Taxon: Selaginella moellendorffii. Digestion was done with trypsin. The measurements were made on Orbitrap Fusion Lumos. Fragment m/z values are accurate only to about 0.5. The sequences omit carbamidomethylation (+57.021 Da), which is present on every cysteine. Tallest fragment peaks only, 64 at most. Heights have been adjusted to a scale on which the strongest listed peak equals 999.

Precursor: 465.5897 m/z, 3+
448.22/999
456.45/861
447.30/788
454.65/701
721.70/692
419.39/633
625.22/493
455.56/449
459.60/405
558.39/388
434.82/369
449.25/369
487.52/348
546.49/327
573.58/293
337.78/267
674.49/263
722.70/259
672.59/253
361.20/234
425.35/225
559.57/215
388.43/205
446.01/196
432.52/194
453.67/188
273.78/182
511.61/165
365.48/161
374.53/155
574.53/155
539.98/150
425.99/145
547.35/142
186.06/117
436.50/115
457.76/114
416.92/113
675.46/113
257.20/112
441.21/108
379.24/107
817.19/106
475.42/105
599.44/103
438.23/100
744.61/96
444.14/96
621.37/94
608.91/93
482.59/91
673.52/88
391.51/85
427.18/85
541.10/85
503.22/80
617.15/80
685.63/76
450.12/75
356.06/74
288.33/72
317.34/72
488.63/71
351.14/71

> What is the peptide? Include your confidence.
RGGGFAQYAVAGIK
How sure: confident
Competing matches: none in contention

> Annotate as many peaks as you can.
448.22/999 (n/a)
456.45/861 (n/a)
447.30/788 (n/a)
454.65/701 (b9²⁺)
721.70/692 (y7)
419.39/633 (b8²⁺)
625.22/493 (b13²⁺)
455.56/449 (n/a)
459.60/405 (n/a)
558.39/388 (y6)
434.82/369 (n/a)
449.25/369 (n/a)
487.52/348 (y5)
546.49/327 (b6)
573.58/293 (n/a)
337.78/267 (b7²⁺)
674.49/263 (b7)
722.70/259 (y7 M+1)
672.59/253 (n/a)
361.20/234 (n/a)
425.35/225 (y8²⁺)
559.57/215 (n/a)
388.43/205 (y4)
446.01/196 (b9-H2O²⁺)
432.52/194 (n/a)
453.67/188 (n/a)
273.78/182 (b6²⁺)
511.61/165 (n/a)
365.48/161 (n/a)
374.53/155 (n/a)
574.53/155 (n/a)
539.98/150 (b11²⁺)
425.99/145 (n/a)
547.35/142 (b6 M+1)
186.06/117 (n/a)
436.50/115 (n/a)
457.76/114 (n/a)
416.92/113 (n/a)
675.46/113 (b7 M+1)
257.20/112 (n/a)
441.21/108 (n/a)
379.24/107 (n/a)
817.19/106 (n/a)
475.42/105 (b5)
599.44/103 (n/a)
438.23/100 (n/a)
744.61/96 (n/a)
444.14/96 (n/a)
621.37/94 (n/a)
608.91/93 (n/a)
482.59/91 (n/a)
673.52/88 (n/a)
391.51/85 (n/a)
427.18/85 (n/a)
541.10/85 (n/a)
503.22/80 (n/a)
617.15/80 (n/a)
685.63/76 (n/a)
450.12/75 (n/a)
356.06/74 (n/a)
288.33/72 (n/a)
317.34/72 (y3)
488.63/71 (y5 M+1)
351.14/71 (n/a)

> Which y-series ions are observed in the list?
y3, y4, y5, y6, y7 and y8.

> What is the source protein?
Enoyl reductase (ER) domain-containing protein (SELMODRAFT_103453, D8RX79), residues 97 to 110; the same sequence is also encoded elsewhere (other genes: 1).

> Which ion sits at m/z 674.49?
Peak m/z 674.49 -> b7: the first 7 residues (RGGGFAQ), charge 1+.